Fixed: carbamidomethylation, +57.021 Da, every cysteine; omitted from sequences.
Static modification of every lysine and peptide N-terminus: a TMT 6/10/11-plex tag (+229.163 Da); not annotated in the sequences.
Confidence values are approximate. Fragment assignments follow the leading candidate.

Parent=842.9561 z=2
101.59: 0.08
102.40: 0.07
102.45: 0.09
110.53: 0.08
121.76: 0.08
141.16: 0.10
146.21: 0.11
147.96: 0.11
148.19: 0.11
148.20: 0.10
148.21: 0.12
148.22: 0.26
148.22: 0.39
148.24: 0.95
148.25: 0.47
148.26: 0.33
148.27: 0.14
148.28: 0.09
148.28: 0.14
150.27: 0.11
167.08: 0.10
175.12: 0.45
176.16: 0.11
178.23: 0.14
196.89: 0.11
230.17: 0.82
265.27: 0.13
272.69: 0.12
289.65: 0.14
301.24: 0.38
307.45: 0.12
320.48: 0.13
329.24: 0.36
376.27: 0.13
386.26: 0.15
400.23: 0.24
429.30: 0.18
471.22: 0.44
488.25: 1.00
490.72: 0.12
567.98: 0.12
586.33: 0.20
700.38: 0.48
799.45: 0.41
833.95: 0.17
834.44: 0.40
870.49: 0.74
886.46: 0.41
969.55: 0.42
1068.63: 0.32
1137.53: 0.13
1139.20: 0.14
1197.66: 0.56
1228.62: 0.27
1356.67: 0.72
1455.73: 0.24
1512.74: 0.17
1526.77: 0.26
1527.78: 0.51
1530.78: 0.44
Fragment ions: [(175.12, "y1 +R"), (488.25, "y4 +PSE"), (886.46, "y8"), (1228.62, "y11 +ENV"), (1356.67, "y13 +GA"), (329.24, "b1 +V"), (386.26, "b2 +G"), (586.33, "b4 +AE"), (700.38, "b5 +N"), (799.45, "b6 +V"), (870.49, "b7 +A"), (969.55, "b8 +V"), (1068.63, "b9 +V"), (1197.66, "b10 +E"), (471.22, "y4-17"), (301.24, "a1"), (429.30, "a3"), (833.95, "prec-18(2+)"), (834.44, "prec-17(2+)"), (230.17, "tag ion")]
Top candidate: VGAENVAVVEPSER
Match confidence: high
PTMs: only the fixed ones
Calculated monoisotopic mass: 1683.8995 Da
Precursor error: -1.1 ppm
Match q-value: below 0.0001
Taxon: Felis catus
Residues the ladder does not order: P11-E13

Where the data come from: The sample originates from Felis catus. Conditions of this sample: material: kidney cortex. The peptides come from proteins digested with trypsin. MS instrument: Orbitrap Fusion Lumos.